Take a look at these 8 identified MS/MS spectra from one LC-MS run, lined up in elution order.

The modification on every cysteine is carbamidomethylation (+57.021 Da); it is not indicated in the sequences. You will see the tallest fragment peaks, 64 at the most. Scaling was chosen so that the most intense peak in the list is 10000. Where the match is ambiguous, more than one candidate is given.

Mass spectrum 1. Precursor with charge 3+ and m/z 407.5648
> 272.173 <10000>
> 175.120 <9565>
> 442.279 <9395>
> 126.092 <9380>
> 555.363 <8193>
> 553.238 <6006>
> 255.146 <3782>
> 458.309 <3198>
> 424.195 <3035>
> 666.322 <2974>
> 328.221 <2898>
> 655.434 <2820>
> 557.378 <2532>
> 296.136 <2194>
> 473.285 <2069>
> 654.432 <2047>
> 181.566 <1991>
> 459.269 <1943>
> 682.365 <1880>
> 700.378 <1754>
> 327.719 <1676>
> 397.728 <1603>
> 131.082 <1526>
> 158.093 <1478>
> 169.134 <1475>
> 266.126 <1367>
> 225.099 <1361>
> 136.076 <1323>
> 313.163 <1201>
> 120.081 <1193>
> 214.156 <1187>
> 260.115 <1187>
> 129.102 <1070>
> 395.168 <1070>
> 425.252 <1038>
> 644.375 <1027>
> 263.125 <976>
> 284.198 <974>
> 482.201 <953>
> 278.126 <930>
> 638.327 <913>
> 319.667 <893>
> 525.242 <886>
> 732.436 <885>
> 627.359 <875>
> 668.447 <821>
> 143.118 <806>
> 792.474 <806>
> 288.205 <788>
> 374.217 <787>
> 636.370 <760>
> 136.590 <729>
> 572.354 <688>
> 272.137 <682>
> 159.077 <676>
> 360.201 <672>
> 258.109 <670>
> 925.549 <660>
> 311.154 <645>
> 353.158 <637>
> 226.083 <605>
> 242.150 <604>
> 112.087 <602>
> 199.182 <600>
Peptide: ASHQELIK(+42.01)PR
Estimated confidence: secure, 99%
Lower-ranked matches: none close
Modified residues: acetylation on K8; Calculated mass: 1219.6673 Da; Residues the ladder does not order: A1-S2
Ions assigned:
272.173 → y2
175.120 → y1
442.279 → y3
126.092 → imm(K(ac)-NH3)
555.363 → y4
553.238 → b5
255.146 → y2-NH3
424.195 → b4
666.322 → b6
296.136 → b3
131.082 → a2
158.093 → y1-NH3
266.126 → internal HQ
225.099 → internal SH
395.168 → internal HQE
425.252 → y3-NH3
284.198 → internal IK(+42.01)
482.201 → internal SHQE
278.126 → b3-H2O
638.327 → a6
525.242 → a5
668.447 → y5
143.118 → imm(K(ac))
136.590 → y2 2+
159.077 → b2
258.109 → internal QE
925.549 → y7
353.158 → internal SHQ
112.087 → imm(R-NH3)

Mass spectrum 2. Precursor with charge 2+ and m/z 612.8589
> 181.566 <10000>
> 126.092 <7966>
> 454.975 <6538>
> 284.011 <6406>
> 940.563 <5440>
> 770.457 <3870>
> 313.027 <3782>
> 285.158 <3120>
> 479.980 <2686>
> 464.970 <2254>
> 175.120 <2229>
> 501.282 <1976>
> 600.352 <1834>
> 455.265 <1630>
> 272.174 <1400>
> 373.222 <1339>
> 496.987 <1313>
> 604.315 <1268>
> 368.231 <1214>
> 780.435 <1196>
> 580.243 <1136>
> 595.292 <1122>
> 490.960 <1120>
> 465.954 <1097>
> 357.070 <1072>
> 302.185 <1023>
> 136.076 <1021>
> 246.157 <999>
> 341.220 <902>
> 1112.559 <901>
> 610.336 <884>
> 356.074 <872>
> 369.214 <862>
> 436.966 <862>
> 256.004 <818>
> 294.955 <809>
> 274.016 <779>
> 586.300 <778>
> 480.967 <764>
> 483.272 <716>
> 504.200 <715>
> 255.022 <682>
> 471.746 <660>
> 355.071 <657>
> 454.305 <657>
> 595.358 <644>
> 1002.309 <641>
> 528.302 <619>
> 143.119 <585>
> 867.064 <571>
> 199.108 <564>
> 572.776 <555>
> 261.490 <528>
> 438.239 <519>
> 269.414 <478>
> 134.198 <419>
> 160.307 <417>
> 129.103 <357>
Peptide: LQVNK(+42.01)LQSPR
Estimated confidence: probable, 90%
Lower-ranked matches: none close
Modified residues: acetylation on K5; Calculated mass: 1223.6986 Da; Residues the ladder does not order: L1-V3, L6-S8
Ions assigned:
126.092 → imm(K(ac)-NH3)
770.457 → y6
175.120 → y1
600.352 → y5
455.265 → b4
272.174 → y2
341.220 → b3
143.119 → imm(K(ac))
438.239 → b4-NH3

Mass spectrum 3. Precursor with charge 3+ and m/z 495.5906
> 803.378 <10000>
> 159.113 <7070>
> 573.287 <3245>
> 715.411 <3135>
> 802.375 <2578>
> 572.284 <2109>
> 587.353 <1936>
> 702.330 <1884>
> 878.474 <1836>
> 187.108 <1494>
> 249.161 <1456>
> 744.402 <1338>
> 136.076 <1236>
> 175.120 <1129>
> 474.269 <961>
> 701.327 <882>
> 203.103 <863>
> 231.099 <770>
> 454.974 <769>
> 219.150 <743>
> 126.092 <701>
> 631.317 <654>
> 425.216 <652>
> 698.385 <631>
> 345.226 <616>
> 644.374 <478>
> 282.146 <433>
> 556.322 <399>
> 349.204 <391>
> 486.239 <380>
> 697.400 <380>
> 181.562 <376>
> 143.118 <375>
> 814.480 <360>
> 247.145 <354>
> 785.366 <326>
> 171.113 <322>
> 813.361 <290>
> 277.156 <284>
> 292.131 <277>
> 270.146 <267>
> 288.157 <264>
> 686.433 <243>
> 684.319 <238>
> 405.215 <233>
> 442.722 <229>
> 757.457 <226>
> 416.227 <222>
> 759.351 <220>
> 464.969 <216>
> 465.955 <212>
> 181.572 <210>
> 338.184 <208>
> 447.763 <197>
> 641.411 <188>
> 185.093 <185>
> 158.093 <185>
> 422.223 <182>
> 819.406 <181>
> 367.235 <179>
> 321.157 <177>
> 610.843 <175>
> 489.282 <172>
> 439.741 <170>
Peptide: EASGVM(+15.99)HK(+42.01)DLIAR
Estimated confidence: probable, 90%
Lower-ranked matches: none close
Modified residues: oxidation on M6 and acetylation on K8; Calculated mass: 1483.7453 Da; Residues the ladder does not order: E1-M6, D9-A12
Ions assigned:
587.353 → y5
175.120 → y1
126.092 → imm(K(ac)-NH3)
143.118 → imm(K(ac))
757.457 → y6
447.763 → y7 2+
158.093 → y1-NH3

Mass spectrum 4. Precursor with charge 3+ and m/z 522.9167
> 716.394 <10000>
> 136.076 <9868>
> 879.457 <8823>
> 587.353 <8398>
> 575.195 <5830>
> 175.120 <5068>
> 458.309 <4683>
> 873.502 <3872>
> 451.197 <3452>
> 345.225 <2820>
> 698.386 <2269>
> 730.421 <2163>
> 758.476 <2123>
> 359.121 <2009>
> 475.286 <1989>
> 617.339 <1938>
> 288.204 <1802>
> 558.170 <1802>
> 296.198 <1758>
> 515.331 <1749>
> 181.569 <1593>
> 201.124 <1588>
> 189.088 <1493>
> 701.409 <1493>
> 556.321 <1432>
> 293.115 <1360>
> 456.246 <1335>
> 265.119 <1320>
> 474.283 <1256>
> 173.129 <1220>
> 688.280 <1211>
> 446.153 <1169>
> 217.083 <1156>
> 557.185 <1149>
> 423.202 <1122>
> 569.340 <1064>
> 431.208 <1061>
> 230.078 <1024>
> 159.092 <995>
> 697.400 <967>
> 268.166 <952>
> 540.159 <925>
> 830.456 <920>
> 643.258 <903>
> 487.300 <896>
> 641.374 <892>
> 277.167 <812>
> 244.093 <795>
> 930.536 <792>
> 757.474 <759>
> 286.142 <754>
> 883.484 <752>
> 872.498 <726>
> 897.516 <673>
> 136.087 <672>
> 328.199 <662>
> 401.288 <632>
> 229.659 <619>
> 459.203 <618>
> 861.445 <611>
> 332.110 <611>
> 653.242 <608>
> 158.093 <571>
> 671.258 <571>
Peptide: SEDNEIYEELK(+42.01)R
Estimated confidence: secure, 99%
Lower-ranked matches: none close
Modified residues: acetylation on K11; Calculated mass: 1565.7209 Da; Residues the ladder does not order: S1-E2
Ions assigned:
716.394 → y5
136.076 → imm(Y)
879.457 → y6
587.353 → y4
575.195 → b5
175.120 → y1
458.309 → y3
345.225 → y2
698.386 → y5-H2O
359.121 → internal EDN
558.170 → b5-NH3
189.088 → a2
293.115 → internal YE
265.119 → internal YE-CO
688.280 → b6
446.153 → b4
217.083 → b2
557.185 → b5-H2O
569.340 → y4-H2O
230.078 → internal DN
244.093 → internal NE
328.199 → y2-NH3
229.659 → y3 2+
861.445 → y6-H2O
332.110 → b3
158.093 → y1-NH3
671.258 → b6-NH3
Likely co-fragmented peptide: ESEWNILR/2 at m/z 523.77, with y2 288.204, y3 401.288, y4 515.331, y5 701.409, y6 830.456

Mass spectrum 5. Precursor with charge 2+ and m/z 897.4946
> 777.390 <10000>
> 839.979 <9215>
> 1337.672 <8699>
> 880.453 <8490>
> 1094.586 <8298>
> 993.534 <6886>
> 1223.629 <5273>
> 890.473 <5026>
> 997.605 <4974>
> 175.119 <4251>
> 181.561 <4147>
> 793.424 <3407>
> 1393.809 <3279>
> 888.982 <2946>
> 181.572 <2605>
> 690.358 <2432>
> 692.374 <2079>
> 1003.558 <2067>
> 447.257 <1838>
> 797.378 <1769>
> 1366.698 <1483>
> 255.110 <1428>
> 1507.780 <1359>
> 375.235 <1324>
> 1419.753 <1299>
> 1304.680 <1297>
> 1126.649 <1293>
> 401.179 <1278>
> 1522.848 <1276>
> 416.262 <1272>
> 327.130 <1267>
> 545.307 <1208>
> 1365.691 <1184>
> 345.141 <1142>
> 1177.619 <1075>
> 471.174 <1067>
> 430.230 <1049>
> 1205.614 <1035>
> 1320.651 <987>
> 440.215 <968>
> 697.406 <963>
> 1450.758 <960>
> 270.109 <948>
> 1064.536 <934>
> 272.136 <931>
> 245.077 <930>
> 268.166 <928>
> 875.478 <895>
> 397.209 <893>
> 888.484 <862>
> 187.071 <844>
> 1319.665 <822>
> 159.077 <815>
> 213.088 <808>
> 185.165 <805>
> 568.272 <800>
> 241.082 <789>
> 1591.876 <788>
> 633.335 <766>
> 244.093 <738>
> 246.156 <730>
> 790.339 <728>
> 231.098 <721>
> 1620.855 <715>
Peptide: DREPK(+42.01)EPVALIETVR
Estimated confidence: secure, 99%
Lower-ranked matches: none close
Modified residues: acetylation on K5; Calculated mass: 1792.9683 Da; Residues the ladder does not order: P4-K5, P7-A9, I11-E12, T13-V14
Ions assigned:
839.979 → y14 2+
997.605 → y9
175.119 → y1
1393.809 → y12
888.982 → parent-NH3 2+
797.378 → b6
255.110 → b2-NH3
375.235 → y3
1419.753 → b12
1126.649 → y10
401.179 → b3
1522.848 → y13
1177.619 → b10
697.406 → y12 2+
1064.536 → b9
272.136 → b2
268.166 → internal PVA
397.209 → internal EPK(+42.01)
888.484 → parent-H2O 2+

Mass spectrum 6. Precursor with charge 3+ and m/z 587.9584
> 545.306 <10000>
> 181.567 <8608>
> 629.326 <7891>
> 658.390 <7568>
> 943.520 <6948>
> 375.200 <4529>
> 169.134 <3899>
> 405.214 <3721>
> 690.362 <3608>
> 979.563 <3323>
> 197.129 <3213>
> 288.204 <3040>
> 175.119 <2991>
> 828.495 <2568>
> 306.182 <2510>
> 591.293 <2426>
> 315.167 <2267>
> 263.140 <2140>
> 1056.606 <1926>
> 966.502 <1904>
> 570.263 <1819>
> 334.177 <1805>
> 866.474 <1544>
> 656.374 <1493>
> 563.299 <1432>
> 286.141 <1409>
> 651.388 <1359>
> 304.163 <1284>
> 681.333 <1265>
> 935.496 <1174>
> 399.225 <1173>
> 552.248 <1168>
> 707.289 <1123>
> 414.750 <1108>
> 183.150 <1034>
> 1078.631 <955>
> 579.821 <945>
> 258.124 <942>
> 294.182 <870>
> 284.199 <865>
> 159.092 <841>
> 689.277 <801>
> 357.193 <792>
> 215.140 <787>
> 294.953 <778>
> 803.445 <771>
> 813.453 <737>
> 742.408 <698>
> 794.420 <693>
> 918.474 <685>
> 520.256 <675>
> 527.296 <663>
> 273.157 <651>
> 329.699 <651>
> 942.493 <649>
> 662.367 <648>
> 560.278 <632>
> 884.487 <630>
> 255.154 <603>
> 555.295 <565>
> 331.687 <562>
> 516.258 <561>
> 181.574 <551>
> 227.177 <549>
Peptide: EIDSDFLEAIPEDIR
Estimated confidence: secure, 99%
Lower-ranked matches: none close
Modified residues: none; Calculated mass: 1760.8469 Da; Residues the ladder does not order: E1-F6, P11-D13
Ions assigned:
629.326 → y5
288.204 → y2
175.119 → y1
315.167 → y5 2+
707.289 → b6
258.124 → y4-NH3 2+
689.277 → b6-H2O
215.140 → a2
813.453 → y7
742.408 → y6
942.493 → y8

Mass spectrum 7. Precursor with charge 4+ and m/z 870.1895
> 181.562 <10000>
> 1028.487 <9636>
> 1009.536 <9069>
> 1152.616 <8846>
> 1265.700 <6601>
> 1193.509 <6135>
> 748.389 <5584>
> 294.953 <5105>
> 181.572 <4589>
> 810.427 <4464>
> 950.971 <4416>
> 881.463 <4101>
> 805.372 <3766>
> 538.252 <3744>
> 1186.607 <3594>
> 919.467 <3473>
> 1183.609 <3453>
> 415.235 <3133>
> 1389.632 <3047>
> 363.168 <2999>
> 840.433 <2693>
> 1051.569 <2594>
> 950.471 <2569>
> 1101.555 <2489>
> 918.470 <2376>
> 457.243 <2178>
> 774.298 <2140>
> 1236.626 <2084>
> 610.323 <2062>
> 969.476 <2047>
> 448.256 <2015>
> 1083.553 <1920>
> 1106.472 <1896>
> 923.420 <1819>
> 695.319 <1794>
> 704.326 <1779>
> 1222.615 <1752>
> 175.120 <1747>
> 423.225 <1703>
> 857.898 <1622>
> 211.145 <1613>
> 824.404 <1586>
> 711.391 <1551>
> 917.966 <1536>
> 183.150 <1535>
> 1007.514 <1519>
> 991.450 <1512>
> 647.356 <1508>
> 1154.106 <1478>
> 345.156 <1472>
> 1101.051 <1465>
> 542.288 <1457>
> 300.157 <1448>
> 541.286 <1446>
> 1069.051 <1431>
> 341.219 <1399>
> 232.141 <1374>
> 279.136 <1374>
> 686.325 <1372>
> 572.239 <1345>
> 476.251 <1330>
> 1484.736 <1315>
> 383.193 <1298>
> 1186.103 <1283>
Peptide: IFPPIDDPLPFK(+42.01)PLMDDSDVTLEEAVTHQR
Estimated confidence: probable, 85%
Lower-ranked matches: (+42.01)-IFPPIDDPLPFKPLMDDSDVTLEEAVTHQR, outside chance, 5%
Modified residues: acetylation on K12; Calculated mass: 3476.7174 Da; Residues the ladder does not order: I1-K12, P13-L14, S18-V20, T21-L22, A25-V26, T27-Q29
Ions assigned (top candidate):
1028.487 → y18 2+
1183.609 → y10
840.433 → y7
969.476 → y8
923.420 → y16 2+
175.120 → y1
857.898 → y15 2+
711.391 → y6
541.286 → y4
1484.736 → y13

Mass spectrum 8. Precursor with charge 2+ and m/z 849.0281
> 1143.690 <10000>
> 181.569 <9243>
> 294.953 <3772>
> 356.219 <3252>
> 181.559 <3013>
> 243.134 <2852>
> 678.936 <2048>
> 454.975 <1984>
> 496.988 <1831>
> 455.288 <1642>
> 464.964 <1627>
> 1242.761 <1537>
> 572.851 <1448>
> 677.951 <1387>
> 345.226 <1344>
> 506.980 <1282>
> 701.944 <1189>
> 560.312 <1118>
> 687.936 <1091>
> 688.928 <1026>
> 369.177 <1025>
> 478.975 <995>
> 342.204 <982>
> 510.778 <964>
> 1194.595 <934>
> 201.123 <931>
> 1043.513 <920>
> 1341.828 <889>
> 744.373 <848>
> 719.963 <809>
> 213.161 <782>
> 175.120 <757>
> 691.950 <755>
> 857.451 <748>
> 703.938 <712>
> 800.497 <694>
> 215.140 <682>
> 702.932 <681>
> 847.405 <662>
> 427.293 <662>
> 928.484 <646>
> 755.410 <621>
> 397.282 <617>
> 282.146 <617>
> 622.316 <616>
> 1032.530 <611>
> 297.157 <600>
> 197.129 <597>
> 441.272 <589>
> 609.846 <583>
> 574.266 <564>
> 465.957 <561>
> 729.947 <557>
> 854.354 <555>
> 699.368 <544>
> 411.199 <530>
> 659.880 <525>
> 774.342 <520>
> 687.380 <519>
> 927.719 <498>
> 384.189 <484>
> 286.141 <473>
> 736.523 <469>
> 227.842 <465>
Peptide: LEIVVPFVTK(+42.01)ILQR
Estimated confidence: probable, 90%
Lower-ranked matches: none close
Modified residues: acetylation on K10; Calculated mass: 1696.0287 Da; Residues the ladder does not order: L1-E2, P6-V8, T9-Q13
Ions assigned:
1143.690 → y9
356.219 → b3
243.134 → b2
455.288 → b4
1242.761 → y10
688.928 → b12-H2O 2+
342.204 → internal EIV
1341.828 → y11
175.120 → y1
800.497 → y6
215.140 → a2
427.293 → a4
397.282 → internal K(+42.01)IL
441.272 → internal EIVV

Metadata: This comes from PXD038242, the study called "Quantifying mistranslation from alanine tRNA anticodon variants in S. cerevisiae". The sample comes from Saccharomyces cerevisiae. Experimental condition: material: cells; medium: medium lacking leucine and uracil. The digest was prepared with trypsin. Setup: Orbitrap Eclipse, HCD.